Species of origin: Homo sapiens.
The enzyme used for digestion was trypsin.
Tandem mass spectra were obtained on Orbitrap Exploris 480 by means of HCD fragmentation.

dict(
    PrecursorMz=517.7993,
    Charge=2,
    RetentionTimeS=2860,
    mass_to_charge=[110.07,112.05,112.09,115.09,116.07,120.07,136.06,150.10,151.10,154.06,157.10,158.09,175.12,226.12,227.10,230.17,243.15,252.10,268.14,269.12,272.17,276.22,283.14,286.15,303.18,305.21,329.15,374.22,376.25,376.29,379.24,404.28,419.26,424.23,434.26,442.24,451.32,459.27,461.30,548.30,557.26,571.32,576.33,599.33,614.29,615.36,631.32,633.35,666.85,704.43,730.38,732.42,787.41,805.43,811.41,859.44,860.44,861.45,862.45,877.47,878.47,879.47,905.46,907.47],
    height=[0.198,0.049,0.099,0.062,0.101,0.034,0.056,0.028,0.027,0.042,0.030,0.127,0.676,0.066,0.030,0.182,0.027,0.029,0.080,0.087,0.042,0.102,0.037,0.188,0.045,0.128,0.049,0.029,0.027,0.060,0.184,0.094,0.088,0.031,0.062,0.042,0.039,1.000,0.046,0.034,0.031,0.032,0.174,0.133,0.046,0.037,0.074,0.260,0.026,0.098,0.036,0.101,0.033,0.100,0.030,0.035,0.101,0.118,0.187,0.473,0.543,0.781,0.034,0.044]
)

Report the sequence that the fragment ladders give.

The uncharged mass of the precursor at m/z 517.7993 (2+) is 1033.584 Da.

Reading the y ions from the C-terminus, with water plus a proton (19.018) as the start:
y1 175.12: +156.10 = R
y2 303.18: +128.06 = Q
y ion 459.27: +156.09 = a mass that would fit R, or G + V
y ion 631.32: +172.05 = a mass that would fit D + G
From the last y ion to the intact peptide (MH+): 403.27 = V with the terminal +304.21

b ladder from the N-terminus, baseline proton = 1.007:
b1 404.28: +403.27 = V with the terminal +304.21
b2 461.30: +57.02 = G
b3 576.33: +115.03 = D
b4 633.35: +57.02 = G
b5 732.42: +99.07 = V
Taking water and the last b ion from MH+ leaves 284.16 = a mass that would fit Q + R

The peptide matched here is [+304.2071]-VGDGVQR; its mass is calculated as 1033.584 Da.

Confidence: 99%
Ions assigned:
immonium R-NH3	112.09
y1-NH3+	158.09
y1+	175.12
y2-NH3+	286.15
y2+	303.18
cleaved tag	305.21
int GDGV	329.15
a1+	376.29
b1+	404.28
y4-NH3+	442.24
y4+	459.27
b2+	461.30
y5-NH3+	557.26
b3+	576.33
y6-NH3+	614.29
y6+	631.32
b4+	633.35
a5+	704.43
b5+	732.42